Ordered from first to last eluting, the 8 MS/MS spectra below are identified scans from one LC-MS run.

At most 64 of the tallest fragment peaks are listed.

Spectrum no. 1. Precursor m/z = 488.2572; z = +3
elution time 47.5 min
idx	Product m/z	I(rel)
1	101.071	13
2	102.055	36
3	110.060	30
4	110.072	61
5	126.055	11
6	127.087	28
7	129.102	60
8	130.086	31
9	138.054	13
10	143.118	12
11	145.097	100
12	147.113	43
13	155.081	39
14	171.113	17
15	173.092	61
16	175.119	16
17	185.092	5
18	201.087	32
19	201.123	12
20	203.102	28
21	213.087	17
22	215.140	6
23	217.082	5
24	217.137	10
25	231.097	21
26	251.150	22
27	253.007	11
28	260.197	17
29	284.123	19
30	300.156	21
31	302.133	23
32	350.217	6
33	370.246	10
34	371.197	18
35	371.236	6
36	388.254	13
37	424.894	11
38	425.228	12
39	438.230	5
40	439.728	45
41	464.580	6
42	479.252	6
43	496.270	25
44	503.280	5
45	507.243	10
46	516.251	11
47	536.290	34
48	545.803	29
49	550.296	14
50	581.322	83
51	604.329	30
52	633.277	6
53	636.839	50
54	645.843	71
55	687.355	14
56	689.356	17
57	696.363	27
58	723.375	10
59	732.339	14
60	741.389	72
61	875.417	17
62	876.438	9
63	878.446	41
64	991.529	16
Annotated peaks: 147.113 is y1+ +K; 260.197 is y2+ +L; 388.254 is y3+ +Q; 503.280 is y4+ +D; 604.329 is y5+ +T; 741.389 is y6+ +H; 371.197 is y6++; 878.446 is y7+ +H; 439.728 is y7++; 991.529 is y8+ +L; 496.270 is y8++; 545.803 is y9++ +V; 581.322 is y10++ +A; 645.843 is y11++ +E; 696.363 is y12++ +T; 464.580 is y12+++; 173.092 is b2+ +AT; 302.133 is b3+ +E; 129.102 is y1-H2O+; 130.086 is y1-NH3+; 370.246 is y3-H2O+; 723.375 is y6-H2O+; 636.839 is y11-H2O++; 687.355 is y12-H2O++; 155.081 is b2-H2O+; 284.123 is b3-H2O+; 145.097 is a2+; 143.118 is int. AV-CO; 171.113 is int. AV; 201.087 is int. EA; 203.102 is int. TE-CO; 213.087 is int. TE-H2O; 217.082 is int. TD; 231.097 is int. TE; 251.150 is int. LH; 300.156 is int. EAV; 350.217 is int. VLH; 101.071 is imm(Q); 102.055 is imm(E); 110.072 is imm(H)
Sequences that fit:
  ATEAVLHHTDQLK | 0.90
Elemental formula: C63H103N19O21
Backbone bonds with an ion: 12 of 12
From protein: MICOS complex subunit MIC60 (NEMVEDRAFT_v1g50774, A7SYX7)
Neutral mass: 1461.750 Da
Stretches of unproven order: none

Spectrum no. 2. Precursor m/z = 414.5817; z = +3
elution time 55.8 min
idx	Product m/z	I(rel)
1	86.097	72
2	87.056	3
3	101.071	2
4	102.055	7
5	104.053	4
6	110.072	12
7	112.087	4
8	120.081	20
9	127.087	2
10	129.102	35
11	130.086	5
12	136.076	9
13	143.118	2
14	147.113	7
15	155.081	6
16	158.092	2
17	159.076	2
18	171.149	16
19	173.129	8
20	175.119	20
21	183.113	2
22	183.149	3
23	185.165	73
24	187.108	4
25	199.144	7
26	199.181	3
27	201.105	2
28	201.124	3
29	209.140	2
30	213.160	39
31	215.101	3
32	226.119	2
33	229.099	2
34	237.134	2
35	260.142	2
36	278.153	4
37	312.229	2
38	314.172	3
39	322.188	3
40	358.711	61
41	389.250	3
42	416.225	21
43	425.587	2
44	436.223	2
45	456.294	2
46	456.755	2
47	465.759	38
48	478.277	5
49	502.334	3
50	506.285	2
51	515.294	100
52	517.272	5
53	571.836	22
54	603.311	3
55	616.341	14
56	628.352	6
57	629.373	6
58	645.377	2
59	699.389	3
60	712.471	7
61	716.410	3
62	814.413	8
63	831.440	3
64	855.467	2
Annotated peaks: 175.119 is y1+ +R; 645.377 is y6+; 716.410 is y7+ +A; 358.711 is y7++; 831.440 is y8+ +D; 416.225 is y8++; 465.759 is y9++ +V; 515.294 is y10++ +V; 571.836 is y11++ +L; 213.160 is b2+ +VL; 312.229 is b3+ +V; 158.092 is y1-NH3+; 628.352 is y6-NH3+; 699.389 is y7-NH3+; 814.413 is y8-NH3+; 456.755 is y9-H2O++; 506.285 is y10-H2O++; 185.165 is a2+; 171.149 is int. VV-CO; 173.129 is int. SL-CO; 183.113 is int. SL-H2O; 187.108 is int. VD-CO; 199.144 is int. VV; 201.124 is int. SL; 215.101 is int. VD; 314.172 is int. VVD; 86.097 is imm(L/I); 112.087 is imm(R-NH3)
Sequences that fit:
  VLVVDAGGSLRR | 0.99
Elemental formula: C53H96N18O16
Backbone bonds with an ion: 7 of 11
From protein: 4-hydroxy-4-methyl-2-oxoglutarate aldolase (NEMVEDRAFT_v1g131218, A7STJ3)
Neutral mass: 1240.723 Da
Stretches of unproven order: G7-R11

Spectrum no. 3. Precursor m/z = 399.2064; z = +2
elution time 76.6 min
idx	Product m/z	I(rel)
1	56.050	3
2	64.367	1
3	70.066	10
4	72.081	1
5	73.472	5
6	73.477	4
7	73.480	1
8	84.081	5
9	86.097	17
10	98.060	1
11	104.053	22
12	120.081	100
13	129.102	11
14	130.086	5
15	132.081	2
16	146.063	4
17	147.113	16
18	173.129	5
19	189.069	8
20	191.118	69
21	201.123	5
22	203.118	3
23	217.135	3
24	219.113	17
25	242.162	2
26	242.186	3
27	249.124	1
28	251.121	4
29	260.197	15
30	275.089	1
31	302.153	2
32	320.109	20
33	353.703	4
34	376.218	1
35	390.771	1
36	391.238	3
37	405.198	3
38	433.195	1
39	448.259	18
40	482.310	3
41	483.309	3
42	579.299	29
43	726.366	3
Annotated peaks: 147.113 is y1+ +K; 260.197 is y2+ +L; 391.238 is y3+ +M; 448.259 is y4+ +G; 579.299 is y5+ +M; 726.366 is y6+ +F; 219.113 is b2+ +AF; 129.102 is y1-H2O+; 130.086 is y1-NH3+; 242.186 is y2-H2O+; 191.118 is a2+; 189.069 is int. MG; 302.153 is int. GML; 320.109 is int. MGM; 433.195 is int. MGML; 84.081 is imm(K-NH3); 86.097 is imm(L/I); 104.053 is imm(M); 120.081 is imm(F)
Sequences that fit:
  AFMGMLK | 0.99
Elemental formula: C36H60N8O8S2
Backbone bonds with an ion: 6 of 6
From protein: 60S ribosomal protein L3 (NEMVEDRAFT_v1g237519, A7SU78)
Neutral mass: 796.398 Da
Stretches of unproven order: none

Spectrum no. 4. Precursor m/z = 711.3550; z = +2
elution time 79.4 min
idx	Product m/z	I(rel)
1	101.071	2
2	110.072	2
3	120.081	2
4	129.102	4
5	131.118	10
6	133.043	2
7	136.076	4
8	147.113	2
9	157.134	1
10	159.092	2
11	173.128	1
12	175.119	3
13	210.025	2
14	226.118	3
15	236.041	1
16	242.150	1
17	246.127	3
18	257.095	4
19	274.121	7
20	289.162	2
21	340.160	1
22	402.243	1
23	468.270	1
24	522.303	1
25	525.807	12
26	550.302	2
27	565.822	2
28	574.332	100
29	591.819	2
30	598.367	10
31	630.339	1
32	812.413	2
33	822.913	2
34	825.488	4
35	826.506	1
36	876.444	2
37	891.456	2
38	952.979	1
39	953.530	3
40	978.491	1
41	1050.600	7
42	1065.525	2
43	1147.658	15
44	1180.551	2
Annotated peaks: 147.113 is y1+ +K; 891.456 is y8+; 978.491 is y9+ +S; 1065.525 is y10+ +S; 1180.551 is y11+ +D; 242.150 is b3+ +GAI; 129.102 is y1-H2O+; 101.071 is a2+; 133.043 is imm(C(cam))
Sequences that fit:
  GAIDSSDLSGC(+57.02)LVK | 0.90
Elemental formula: C58H100N16O23S
Backbone bonds with an ion: 5 of 13
From protein: Factor VIII intron 22 protein (NEMVEDRAFT_v1g228977, A7RY05)
Neutral mass: 1420.695 Da
Stretches of unproven order: G1-I3, D7-V13

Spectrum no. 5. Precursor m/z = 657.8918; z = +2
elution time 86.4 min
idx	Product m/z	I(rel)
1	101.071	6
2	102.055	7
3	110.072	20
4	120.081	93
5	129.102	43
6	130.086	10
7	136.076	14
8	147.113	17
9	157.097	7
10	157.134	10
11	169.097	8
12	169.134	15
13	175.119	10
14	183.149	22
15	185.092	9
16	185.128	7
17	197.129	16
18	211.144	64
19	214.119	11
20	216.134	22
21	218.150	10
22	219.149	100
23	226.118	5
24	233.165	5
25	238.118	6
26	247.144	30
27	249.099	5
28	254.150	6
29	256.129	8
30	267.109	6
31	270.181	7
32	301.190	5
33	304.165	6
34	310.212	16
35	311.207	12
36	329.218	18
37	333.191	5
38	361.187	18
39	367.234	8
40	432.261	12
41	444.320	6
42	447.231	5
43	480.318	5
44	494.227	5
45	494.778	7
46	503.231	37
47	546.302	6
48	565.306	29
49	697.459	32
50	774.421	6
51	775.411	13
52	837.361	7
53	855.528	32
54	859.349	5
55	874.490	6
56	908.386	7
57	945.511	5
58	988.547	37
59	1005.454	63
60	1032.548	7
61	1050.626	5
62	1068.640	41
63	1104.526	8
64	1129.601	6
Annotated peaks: 147.113 is y1+ +K; 218.150 is y2+ +A; 444.320 is y4+ +LI; 697.459 is y7+ +PGV; 855.528 is y9+ +GT; 1068.640 is y12+ +GGV; 247.144 is b2+ +FV; 304.165 is b3+ +G; 361.187 is b4+ +G; 129.102 is y1-H2O+; 130.086 is y1-NH3+; 1050.626 is y12-H2O+; 219.149 is a2+; 333.191 is a4+; 214.119 is int. VGG; 238.118 is int. GTP-H2O; 254.150 is int. PGV; 256.129 is int. GTP; 270.181 is int. GVL; 367.234 is int. PGVL; 480.318 is int. PGVLI; 120.081 is imm(F)
Sequences that fit:
  FVGGVGTPGVLIAK | 0.99
Elemental formula: C62H103N15O16
Backbone bonds with an ion: 8 of 13
From protein: Aminotransferase class V domain-containing protein (NEMVEDRAFT_v1g121164, A7SK32)
Neutral mass: 1313.769 Da
Stretches of unproven order: F1-V2, G6-T7, P8-V10
Likely also present: LPVPALDDTMDK (2+), giving 211.144 is b2+; 310.212 is b3+; 494.227 is y4+; 837.361 is y7+; 1005.454 is y9+; 1104.526 is y10+

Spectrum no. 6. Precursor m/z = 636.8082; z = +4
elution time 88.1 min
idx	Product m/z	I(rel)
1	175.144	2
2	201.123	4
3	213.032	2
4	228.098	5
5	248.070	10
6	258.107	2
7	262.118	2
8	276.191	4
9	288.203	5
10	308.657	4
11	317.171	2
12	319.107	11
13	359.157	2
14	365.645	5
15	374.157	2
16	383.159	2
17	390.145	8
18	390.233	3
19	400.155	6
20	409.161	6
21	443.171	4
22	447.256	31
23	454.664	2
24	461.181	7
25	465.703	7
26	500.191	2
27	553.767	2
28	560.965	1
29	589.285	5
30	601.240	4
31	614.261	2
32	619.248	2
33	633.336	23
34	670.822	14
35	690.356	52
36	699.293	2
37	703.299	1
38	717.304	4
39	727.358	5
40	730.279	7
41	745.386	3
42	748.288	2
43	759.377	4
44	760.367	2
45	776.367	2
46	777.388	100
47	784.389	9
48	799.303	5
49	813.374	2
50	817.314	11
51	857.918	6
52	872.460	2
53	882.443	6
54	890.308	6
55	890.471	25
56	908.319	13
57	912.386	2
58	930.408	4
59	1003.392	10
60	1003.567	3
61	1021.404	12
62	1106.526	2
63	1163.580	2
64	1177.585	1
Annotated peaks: 288.203 is y2+ +IR; 745.386 is y6+; 882.443 is y7+ +H; 1106.526 is y9+ +SH; 553.767 is y9++; 1177.585 is y10+ +A; 589.285 is y10++; 670.822 is y11++ +Y; 727.358 is y12++ +I; 784.389 is y13++ +N; 857.918 is y14++ +F; 258.107 is b2+ +QE; 359.157 is b3+ +T; 717.304 is b6+ +TEQ; 443.171 is b4-NH3+; 699.293 is b6-H2O+; 813.374 is b7-NH3+
Sequences that fit:
  QETTEQLFNIYASHHNDVEIR | 0.90
Elemental formula: C110H166N32O38
Backbone bonds with an ion: 12 of 20
From protein: Vitellogenin domain-containing protein (NEMVEDRAFT_v1g84136, A7RK90)
Neutral mass: 2543.204 Da
Stretches of unproven order: Q1-E2, T4-Q6, S13-H14, N16-E19, I20-R21

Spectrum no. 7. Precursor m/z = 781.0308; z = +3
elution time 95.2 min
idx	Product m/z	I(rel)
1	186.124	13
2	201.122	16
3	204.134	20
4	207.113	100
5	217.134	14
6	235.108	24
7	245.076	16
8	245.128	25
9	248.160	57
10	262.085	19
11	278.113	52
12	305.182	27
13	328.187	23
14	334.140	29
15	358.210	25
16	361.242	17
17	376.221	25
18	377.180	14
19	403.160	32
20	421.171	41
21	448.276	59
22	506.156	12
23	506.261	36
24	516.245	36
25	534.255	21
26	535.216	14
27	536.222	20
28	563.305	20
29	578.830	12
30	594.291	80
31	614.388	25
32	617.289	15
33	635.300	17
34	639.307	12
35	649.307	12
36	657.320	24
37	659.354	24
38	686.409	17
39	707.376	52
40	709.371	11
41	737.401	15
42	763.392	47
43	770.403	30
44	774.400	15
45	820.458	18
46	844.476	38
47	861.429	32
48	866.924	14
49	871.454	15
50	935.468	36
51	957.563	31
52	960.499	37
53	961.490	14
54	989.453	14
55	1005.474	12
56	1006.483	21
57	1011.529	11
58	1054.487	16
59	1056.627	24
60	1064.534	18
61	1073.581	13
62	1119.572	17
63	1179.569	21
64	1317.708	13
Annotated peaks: 614.388 is y5+; 376.221 is y6++ +H; 1011.529 is y8+ +EM; 506.261 is y8++; 989.453 is y16++; 235.108 is b2+ +SF; 207.113 is a2+
Sequences that fit:
  SFEDMTVDEYLEMHPELKK | 0.90
Elemental formula: C103H157N23O35S2
Backbone bonds with an ion: 5 of 18
From protein: ATP synthase subunit d, mitochondrial (NEMVEDRAFT_v1g191692, A7SNG9)
Neutral mass: 2340.071 Da
Stretches of unproven order: S1-F2, D4-L11, E12-M13, P15-K19

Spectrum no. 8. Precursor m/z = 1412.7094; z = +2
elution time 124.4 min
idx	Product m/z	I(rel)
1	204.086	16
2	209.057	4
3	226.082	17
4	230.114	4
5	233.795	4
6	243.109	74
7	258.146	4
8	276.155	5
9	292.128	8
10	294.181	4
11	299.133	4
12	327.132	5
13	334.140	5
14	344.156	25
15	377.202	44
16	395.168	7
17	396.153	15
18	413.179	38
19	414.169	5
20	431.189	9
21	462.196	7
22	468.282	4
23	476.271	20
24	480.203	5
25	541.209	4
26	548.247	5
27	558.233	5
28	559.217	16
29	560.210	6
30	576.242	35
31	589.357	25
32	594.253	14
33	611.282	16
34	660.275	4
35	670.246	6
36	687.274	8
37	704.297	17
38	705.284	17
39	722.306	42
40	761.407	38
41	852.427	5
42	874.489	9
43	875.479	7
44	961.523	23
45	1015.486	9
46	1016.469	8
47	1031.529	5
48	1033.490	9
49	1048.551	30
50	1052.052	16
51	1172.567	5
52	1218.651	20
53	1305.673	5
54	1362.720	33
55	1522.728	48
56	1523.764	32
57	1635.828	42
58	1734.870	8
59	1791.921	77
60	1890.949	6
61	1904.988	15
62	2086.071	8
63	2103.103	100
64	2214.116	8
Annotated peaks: 276.155 is y2+ +EK; 377.202 is y3+ +T; 476.271 is y4+ +V; 589.357 is y5+ +L; 761.407 is y7+ +GD; 874.489 is y8+ +L; 961.523 is y9+ +S; 1048.551 is y10+ +S; 1218.651 is y12+ +GL; 1305.673 is y13+ +S; 1362.720 is y14+ +G; 1522.728 is y15+ +C(+57.02); 1635.828 is y16+ +I; 1734.870 is y17+ +V; 1791.921 is y18+ +G; 1904.988 is y19+ +I; 2103.103 is y21+ +PT; 1052.052 is y21++; 243.109 is b2+ +NQ; 344.156 is b3+ +T; 431.189 is b4+ +S; 594.253 is b5+ +Y; 722.306 is b6+ +Q; 1033.490 is b9+ +PTI; 258.146 is y2-H2O+; 1031.529 is y10-NH3+; 2086.071 is y21-NH3+; 2214.116 is y22-NH3+; 226.082 is b2-NH3+; 327.132 is b3-NH3+; 413.179 is b4-H2O+; 414.169 is b4-NH3+; 576.242 is b5-H2O+; 704.297 is b6-H2O+; 705.284 is b6-NH3+; 1015.486 is b9-H2O+; 1016.469 is b9-NH3+; 1172.567 is b11-NH3+; 230.114 is int. QT; 292.128 is int. YQ; 468.282 is int. PTIGV
Sequences that fit:
  NQTSYQPTIGVIC(+57.02)GSGLSSLGDLVTEK | 0.99
Elemental formula: C120H198N32O44S
Backbone bonds with an ion: 21 of 26
From protein: Purine nucleoside phosphorylase (NEMVEDRAFT_v1g207799, A7S700)
Neutral mass: 2823.404 Da
Stretches of unproven order: N1-Q2, P7-T8, G16-L17, G21-D22, E26-K27

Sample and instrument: Source species: Nematostella vectensis. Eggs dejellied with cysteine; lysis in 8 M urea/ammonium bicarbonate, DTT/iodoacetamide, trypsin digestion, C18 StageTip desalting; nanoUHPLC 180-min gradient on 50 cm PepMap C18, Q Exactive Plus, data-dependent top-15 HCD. Proteins were subjected to digestion with trypsin. Fragmentation mode: HCD.